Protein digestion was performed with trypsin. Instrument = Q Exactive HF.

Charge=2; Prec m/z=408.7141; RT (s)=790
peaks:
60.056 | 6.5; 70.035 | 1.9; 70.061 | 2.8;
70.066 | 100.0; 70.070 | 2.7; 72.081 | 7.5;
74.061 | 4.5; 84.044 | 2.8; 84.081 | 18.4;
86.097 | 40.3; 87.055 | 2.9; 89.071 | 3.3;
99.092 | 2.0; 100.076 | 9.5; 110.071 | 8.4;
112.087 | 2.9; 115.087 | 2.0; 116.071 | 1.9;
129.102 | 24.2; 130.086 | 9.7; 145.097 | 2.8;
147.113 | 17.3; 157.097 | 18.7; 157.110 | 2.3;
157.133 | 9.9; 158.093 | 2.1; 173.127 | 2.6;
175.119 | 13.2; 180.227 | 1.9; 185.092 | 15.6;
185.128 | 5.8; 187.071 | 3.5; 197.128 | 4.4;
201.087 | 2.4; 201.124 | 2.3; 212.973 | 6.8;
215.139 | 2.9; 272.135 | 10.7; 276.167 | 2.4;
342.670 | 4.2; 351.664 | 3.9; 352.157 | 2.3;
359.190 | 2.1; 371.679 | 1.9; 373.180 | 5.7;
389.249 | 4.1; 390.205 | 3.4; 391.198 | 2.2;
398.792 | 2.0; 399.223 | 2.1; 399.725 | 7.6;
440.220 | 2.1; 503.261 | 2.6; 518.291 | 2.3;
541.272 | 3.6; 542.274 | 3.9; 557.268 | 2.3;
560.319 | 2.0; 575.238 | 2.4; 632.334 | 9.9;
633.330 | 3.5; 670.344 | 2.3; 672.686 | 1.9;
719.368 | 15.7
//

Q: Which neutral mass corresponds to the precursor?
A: 815.414 Da. Working: subtract the proton mass 1.00728 from the m/z, then multiply by 2.

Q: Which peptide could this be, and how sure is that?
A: PSNEITR
Est. probability: 99%

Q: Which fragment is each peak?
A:
70.066,immonium P
74.061,immonium T
84.044,immonium E-H2O
86.097,immonium L/I
87.055,immonium N
112.087,immonium R-NH3
157.097,a2
157.110,y1-H2O
158.093,y1-NH3
175.119,y1
185.092,b2
197.128,IT-H2O internal
215.139,IT internal
276.167,y2
389.249,y3
518.291,y4
632.334,y5
719.368,y6